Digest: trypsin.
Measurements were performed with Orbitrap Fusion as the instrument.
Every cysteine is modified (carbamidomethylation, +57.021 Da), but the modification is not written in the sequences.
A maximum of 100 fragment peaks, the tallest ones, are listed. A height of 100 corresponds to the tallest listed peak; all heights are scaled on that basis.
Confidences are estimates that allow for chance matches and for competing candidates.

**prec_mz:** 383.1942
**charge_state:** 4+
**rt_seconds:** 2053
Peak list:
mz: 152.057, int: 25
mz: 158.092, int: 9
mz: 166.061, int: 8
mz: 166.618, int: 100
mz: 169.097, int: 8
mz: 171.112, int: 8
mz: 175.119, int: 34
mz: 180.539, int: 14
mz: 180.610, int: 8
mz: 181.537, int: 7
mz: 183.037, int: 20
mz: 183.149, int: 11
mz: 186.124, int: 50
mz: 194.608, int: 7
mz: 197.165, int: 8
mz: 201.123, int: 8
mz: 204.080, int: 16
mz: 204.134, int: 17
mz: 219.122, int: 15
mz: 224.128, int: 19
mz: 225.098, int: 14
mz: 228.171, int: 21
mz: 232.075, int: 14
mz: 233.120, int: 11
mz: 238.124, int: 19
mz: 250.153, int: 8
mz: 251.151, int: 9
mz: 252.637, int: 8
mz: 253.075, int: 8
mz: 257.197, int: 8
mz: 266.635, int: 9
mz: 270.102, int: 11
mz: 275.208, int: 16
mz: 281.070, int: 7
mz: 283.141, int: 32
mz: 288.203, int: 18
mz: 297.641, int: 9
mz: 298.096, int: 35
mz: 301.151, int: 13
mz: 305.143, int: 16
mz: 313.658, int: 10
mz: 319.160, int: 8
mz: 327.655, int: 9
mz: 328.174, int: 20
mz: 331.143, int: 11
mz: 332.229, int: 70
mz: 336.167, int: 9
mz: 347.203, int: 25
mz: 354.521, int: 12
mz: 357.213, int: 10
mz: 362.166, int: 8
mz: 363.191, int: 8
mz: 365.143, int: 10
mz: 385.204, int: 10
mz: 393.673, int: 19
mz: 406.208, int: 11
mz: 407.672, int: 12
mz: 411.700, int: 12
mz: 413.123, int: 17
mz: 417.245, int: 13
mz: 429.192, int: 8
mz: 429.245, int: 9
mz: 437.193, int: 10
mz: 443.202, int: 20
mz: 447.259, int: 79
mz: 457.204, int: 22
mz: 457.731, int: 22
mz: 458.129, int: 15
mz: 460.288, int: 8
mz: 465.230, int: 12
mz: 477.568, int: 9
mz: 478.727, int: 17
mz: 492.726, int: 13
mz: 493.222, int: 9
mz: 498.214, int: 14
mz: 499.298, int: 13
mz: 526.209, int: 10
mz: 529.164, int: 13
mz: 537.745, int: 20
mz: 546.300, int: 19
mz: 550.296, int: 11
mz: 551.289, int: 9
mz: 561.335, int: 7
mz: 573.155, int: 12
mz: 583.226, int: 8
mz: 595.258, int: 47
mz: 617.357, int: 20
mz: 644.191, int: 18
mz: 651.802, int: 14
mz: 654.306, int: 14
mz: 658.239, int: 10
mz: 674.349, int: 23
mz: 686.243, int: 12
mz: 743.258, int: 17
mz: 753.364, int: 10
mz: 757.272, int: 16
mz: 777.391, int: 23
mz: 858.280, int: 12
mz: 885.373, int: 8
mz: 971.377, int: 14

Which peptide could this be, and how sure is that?
VKLDCHCAVDGKK (0.99)

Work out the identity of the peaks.
- 166.618: y3^2+
- 447.259: y4
- 332.229: y3
- 595.258: y10^2+
- 777.391: y7
- 457.204: b7^2+
- 457.731: y8^2+
- 228.171: b2
- 537.745: y9^2+
- 617.357: y6
- 413.123: internal DCH
- 275.208: y2
- 458.129: internal CHC
- 651.802: y11^2+
- 529.164: internal CHCA
- 492.726: b8^2+
- 301.151: internal DGK
- 573.155: internal DCHC
- 331.143: internal CAV
- 753.364: b6
- 357.213: internal KLD
- 526.209: internal LDCH
- 429.245: y4-H2O
- 477.568: y12^3+
- 257.197: y2-H2O

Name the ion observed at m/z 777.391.
m/z 777.391 is identified as y7, representing the last 7 residues (CAVDGKK), charge 1+.

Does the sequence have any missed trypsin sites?
2, on the C-terminal side of K2 and K12.